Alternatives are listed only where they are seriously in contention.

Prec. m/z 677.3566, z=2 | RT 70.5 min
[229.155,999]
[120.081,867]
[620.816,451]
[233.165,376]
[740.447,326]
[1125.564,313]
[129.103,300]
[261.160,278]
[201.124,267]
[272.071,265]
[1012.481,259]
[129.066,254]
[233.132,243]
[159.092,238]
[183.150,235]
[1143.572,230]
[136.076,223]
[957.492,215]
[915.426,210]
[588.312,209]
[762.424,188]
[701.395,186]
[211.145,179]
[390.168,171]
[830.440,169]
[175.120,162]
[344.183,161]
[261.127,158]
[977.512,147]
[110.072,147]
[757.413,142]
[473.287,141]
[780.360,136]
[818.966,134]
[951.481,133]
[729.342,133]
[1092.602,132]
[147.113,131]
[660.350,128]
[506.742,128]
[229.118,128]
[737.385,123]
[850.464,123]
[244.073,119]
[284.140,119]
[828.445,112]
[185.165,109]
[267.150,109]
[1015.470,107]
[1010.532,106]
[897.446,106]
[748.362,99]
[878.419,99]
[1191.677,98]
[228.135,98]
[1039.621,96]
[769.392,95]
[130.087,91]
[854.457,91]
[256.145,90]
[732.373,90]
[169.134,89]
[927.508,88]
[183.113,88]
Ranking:
1. LPWEDKLQDPL (high, 99%)
PTMs: none
Elemental formula: C63H96N14O19
Theoretical neutral mass: 1352.6976 Da
Precursor mass error: +0.8 ppm
Explained intensity: 27%
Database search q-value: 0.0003
From protein: Serine/threonine-protein kinase VRK1 (vrk1, Q7ZUS1)
Residues: 260-270
Taxon: Danio rerio
Order not fixed by the main ion series: D5-K6, L7-Q8, P10-L11
Marked peaks:
159.092,imm W
183.150,a2
211.145,b2
229.155,y2
344.183,y3
620.816,y10++
769.392,b6
828.445,y7
957.492,y8
1010.532,b8
1125.564,b9
1143.572,y9

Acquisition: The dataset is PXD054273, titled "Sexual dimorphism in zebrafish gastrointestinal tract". Sampled organism(s): Danio rerio. Sample conditions: material: gastrointestinal tract. Peptides were generated by digestion with trypsin. Note that the data were acquired on Q Exactive HF with HCD fragmentation.